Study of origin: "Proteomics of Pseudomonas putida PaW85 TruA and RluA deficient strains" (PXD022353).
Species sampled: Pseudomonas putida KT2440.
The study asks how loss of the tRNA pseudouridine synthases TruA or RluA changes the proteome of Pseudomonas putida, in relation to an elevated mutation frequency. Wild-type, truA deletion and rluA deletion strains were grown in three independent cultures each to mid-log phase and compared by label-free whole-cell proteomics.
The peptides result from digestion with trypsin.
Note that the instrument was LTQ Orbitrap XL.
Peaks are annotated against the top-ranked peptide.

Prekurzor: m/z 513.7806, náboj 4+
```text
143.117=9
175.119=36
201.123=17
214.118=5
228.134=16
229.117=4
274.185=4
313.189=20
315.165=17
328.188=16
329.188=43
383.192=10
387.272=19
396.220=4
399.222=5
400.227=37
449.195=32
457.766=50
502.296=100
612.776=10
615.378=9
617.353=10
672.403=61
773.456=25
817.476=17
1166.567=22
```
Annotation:
- 175.119: y1 +R
- 274.185: y2 +V
- 387.272: y3 +I
- 502.296: y4 +D
- 615.378: y5 +I
- 672.403: y6 +G
- 773.456: y7 +T
- 228.134: b2 +VQ
- 1166.567: b10
- 328.188: y6-NH3++
- 201.123: internal VE-CO
- 229.117: internal VE
- 399.222: internal GIDI
Call: VQVEHTITEEITGIDIVR (0.99)
Mods: none; Molecular formula: C89H150N24O31; Explained intensity: 56%; Bonds covered: 9 of 17; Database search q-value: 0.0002; Protein: Biotin carboxylase (pycA, Q88C36); Position in protein: 291-308; Observed mass: 2051.093 Da; Order not shown by the fragments: V1-Q2, V3-E10